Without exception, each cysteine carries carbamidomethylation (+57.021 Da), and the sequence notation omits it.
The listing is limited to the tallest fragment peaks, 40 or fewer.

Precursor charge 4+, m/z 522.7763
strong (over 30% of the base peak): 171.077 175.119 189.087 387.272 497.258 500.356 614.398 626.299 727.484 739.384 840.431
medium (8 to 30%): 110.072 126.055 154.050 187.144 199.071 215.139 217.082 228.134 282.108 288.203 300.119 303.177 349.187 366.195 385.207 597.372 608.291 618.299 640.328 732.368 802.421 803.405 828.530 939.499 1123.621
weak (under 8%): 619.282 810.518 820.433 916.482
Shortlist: {"SEQEIQHIALVTLEGHQR": "very high, 99%"}
Elemental formula: C89H146N28O30
Share of listed intensity explained: 46%
Bonds covered: 9 of 17
Observed mass: 2087.076 Da
What each peak is:
175.119 y1
303.177 y2
497.258 y4
626.299 y5
739.384 y6
840.431 y7
939.499 y8
1123.621 y10
217.082 b2
608.291 y5-H2O
199.071 b2-H2O
189.087 a2
187.144 internal-TL-CO
215.139 internal-TL
110.072 H immonium

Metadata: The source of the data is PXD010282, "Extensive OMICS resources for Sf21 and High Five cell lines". Species listed for the study: Spodoptera frugiperda and Trichoplusia ni. The sample: strain: Sf21; material: cells; extract: tryptic peptides, high pH reversed-phase prefractionated; method: MaxQuant Andromeda peak list, HCD FTMS. Digestion enzyme: trypsin. The peak lists were processed by MaxQuant, which moves fragments of known charge to their 1+ m/z.